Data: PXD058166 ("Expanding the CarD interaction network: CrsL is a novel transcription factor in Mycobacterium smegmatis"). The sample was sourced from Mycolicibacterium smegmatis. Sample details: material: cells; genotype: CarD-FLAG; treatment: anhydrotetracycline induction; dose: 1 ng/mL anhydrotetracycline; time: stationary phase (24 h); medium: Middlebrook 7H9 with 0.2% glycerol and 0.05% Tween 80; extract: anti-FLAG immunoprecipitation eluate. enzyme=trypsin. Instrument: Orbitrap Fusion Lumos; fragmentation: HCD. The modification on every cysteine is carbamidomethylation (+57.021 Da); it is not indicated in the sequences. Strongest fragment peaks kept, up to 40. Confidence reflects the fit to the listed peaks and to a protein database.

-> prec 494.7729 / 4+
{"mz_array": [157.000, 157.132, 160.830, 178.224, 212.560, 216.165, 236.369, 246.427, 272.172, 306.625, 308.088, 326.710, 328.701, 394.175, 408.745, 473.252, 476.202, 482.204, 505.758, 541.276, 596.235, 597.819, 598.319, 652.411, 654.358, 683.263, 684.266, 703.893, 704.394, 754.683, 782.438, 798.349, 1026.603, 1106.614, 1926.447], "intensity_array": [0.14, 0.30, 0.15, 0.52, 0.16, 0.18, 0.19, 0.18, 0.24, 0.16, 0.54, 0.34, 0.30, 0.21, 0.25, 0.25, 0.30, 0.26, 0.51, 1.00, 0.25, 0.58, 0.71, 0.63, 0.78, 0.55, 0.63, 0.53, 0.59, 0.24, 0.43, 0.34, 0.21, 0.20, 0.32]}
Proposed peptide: LADNGVVLIASSHDVGRPR - 0.90
Modified residues: none; Chemical formula: C84H142N28O27; Intensity explained: 43%; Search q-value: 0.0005; Precursor neutral mass: 1975.062 Da
Annotated peaks: a2 = 157.132, y2 = 272.172, y9++ = 505.758, y10++ = 541.276, y11++ = 597.819, y11++ isotope = 598.319, y12++ = 654.358, y13++ = 703.893, y13++ isotope = 704.394, b8 = 782.438
Likely interfering peptide: CLKAPILSDSSCK (3+), giving y3 = 394.175, b4 = 473.252, y5 = 596.235, y6 = 683.263